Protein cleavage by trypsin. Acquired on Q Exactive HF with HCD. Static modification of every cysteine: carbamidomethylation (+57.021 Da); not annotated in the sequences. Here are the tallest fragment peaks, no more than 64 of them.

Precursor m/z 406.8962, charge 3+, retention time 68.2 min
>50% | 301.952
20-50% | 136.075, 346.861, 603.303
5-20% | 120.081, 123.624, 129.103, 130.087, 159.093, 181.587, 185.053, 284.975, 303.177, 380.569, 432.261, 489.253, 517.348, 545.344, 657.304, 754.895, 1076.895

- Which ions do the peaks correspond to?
  y2 +QR (303.177); y3 +W (489.253); y4 +N (603.303); b4 (432.261); b5 +L (545.344); y5-NH3 (657.304); a5 (517.348); F immonium (120.081); W immonium (159.093)

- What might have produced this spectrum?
  KFGVLANWQR (99%)

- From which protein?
  Ubiquitin-conjugating enzyme E2 variant 1C (UEV1C, Q9SJ44), residues 104 to 113 (other genes whose proteins hold it: 2).

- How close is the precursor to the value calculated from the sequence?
  -0.1 ppm, based on a calculated m/z of 406.8963.

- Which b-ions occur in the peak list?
  b4 and b5.

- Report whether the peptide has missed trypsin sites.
  1 in total, after K1.